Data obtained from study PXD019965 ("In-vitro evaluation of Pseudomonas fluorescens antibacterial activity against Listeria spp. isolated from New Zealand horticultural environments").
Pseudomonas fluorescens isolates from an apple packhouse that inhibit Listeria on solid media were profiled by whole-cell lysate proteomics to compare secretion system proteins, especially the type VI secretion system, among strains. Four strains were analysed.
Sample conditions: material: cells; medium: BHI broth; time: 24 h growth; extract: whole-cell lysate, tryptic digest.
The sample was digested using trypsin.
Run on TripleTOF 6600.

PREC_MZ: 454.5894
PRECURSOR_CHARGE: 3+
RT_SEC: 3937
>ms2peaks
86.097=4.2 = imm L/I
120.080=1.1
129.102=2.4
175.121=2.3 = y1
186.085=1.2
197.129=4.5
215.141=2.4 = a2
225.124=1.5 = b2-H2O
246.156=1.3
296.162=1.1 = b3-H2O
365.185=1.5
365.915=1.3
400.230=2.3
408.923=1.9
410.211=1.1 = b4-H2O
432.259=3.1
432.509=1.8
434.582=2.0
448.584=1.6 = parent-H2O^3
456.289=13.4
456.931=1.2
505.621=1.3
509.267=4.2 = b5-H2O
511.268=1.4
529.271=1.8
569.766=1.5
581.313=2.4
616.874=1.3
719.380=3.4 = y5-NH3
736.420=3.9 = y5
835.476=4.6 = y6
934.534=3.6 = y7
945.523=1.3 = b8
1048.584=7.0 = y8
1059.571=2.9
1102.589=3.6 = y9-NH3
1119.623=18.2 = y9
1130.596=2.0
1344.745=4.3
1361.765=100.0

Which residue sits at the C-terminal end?
Arginine, R.

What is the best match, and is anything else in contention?
ELANVVYRLER (confident)

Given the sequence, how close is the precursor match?
Compared with the calculated m/z (454.5894), the error amounts to +0.1 ppm.

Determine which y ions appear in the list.
y1, y5, y6, y7, y8 and y9.

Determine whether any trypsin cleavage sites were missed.
No cut occurred after R8, so the count is 1.

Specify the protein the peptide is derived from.
Adenylosuccinate lyase (AO356_22100, A0A0N9WZE2), residues 183 to 193; number of other genes with the same peptide: 14.